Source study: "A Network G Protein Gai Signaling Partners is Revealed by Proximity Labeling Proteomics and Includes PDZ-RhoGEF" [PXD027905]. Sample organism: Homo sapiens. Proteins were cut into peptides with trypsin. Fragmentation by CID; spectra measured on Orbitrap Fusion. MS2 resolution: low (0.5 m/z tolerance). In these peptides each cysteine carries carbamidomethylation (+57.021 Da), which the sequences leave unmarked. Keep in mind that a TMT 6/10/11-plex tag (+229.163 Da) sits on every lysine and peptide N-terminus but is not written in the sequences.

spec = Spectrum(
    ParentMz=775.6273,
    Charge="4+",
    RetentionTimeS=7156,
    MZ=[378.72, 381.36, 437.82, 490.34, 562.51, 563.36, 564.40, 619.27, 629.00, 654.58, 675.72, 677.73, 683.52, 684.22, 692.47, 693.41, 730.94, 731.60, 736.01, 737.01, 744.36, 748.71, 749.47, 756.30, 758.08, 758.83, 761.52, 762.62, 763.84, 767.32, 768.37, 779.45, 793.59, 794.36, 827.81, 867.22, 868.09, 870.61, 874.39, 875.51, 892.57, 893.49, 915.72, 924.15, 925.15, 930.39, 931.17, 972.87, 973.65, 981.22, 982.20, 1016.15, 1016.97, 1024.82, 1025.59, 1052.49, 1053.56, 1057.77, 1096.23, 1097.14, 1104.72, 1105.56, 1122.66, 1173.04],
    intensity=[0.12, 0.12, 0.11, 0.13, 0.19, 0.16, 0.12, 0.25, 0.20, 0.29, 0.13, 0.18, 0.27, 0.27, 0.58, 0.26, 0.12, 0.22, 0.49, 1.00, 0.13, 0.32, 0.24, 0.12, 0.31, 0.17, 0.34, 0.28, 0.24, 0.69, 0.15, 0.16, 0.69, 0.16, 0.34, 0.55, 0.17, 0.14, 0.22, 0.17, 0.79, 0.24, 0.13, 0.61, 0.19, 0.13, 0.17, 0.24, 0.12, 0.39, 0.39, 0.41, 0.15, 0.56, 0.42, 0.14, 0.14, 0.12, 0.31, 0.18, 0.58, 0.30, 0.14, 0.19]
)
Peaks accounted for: 737.01 y16 3+, 892.57 b6, 793.59 y11 2+, 924.15 y13 2+, 1104.72 y16 2+, 692.47 b4, 1024.82 y15 2+, 867.22 y12 2+, 736.01 y10 2+, 981.22 y14 2+, 827.81 b19 3+, 758.08 b11 2+, 654.58 y14 3+, 693.41 b4 isotope, 619.27 y3, 893.49 b6 isotope, 874.39 b6-H2O, 562.51 y7 2+, 1173.04 b18 2+, 779.45 b5, 1052.49 b7, 490.34 y2, 378.72 y4 2+, 1057.77 b16 2+, 756.30 y4
Proposed sequence: AYVESICSNNFDSFLHETHENK (99%)
Molecular formula: C130[13C]8H205N33[15N]2O44S
Calculated monoisotopic mass: 3098.4809 Da
Bonds covered: 14 of 21
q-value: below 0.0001
From protein: Zinc finger CCCH-type antiviral protein 1 (ZC3HAV1, Q7Z2W4)
Organism: Homo sapiens
Residues the ladder does not order: A1-E4, S13-L15, E17-T18, N21-K22